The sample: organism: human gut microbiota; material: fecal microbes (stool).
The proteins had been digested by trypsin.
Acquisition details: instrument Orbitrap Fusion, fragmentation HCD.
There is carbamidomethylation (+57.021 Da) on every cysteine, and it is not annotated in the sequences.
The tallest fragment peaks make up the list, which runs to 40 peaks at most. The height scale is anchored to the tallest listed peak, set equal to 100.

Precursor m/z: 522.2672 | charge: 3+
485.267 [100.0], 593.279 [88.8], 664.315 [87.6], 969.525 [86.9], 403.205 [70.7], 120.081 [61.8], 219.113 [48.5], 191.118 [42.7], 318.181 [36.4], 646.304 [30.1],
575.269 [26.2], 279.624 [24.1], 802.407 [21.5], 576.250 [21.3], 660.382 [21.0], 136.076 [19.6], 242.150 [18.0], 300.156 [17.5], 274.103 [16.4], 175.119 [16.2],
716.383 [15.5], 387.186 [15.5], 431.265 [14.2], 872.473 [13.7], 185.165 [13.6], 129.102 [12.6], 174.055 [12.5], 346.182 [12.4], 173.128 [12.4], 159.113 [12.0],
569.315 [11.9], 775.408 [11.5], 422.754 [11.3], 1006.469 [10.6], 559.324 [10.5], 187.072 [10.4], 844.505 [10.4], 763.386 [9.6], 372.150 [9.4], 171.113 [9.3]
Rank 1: FAVLQENVAW[+3.9949]GNGR
Confidence: 0.90
Also possible: none in contention
Calculated mass: 1563.7794 Da; Precursor mass error: +0.2 ppm; Intensity explained: 54%; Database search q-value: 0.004; Precursor neutral mass: 1563.780 Da
Assignments: 120.081: immonium F, 171.113: AV internal, 175.119: y1, 191.118: a2, 219.113: b2, 242.150: LQ internal, 318.181: b3, 346.182: y3, 372.150: QEN internal, 403.205: y4, 431.265: b4, 559.324: b5, 576.250: y5-NH3, 593.279: y5, 664.315: y6, 763.386: y7, 802.407: b7, 1006.469: y9